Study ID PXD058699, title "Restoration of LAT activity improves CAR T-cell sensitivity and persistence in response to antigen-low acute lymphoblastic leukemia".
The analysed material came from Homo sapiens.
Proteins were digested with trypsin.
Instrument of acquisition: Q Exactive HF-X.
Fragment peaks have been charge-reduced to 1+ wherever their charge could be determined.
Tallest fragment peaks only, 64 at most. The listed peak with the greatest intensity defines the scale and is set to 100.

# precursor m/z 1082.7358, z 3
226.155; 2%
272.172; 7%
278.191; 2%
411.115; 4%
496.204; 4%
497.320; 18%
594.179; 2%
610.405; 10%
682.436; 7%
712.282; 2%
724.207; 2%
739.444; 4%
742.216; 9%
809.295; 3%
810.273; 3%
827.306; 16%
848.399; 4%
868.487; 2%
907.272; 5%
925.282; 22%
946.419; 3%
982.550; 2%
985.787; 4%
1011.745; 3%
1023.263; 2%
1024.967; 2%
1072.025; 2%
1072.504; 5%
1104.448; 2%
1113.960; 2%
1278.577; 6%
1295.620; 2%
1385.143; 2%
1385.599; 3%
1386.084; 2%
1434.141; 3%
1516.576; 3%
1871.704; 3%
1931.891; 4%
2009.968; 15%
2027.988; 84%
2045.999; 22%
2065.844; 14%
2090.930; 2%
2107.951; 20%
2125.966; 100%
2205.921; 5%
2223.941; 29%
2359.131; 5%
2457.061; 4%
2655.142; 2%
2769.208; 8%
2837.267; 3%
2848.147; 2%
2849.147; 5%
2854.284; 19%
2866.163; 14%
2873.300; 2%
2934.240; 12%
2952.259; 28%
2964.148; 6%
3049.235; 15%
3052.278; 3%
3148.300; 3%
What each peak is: 272.172 is y2, 497.320 is y4, 610.405 is y5, 739.444 is y6, 868.487 is y7, 1278.577 is y10, 2223.941 is y18, 1023.263 is b8, 1295.620 is y11-H3PO4, 2125.966 is y18-H3PO4, 2205.921 is y18-H2O, 2457.061 is y21-H3PO4, 594.179 is b5-H3PO4, 925.282 is b8-H3PO4
Rank 1: IS(ph)DS(ph)ESEDPPRNQAS(ph)DS(ph)ENEELPKPR, 0.55 or IS(ph)DSES(ph)EDPPRNQAS(ph)DS(ph)ENEELPKPR, 0.25 or ISDS(ph)ES(ph)EDPPRNQAS(ph)DS(ph)ENEELPKPR, 0.05
Localization is not certain.
Protein match: Protein IWS1 homolog (IWS1, Q96ST2); Position in protein: 273-298; Precursor neutral mass: 3245.186 Da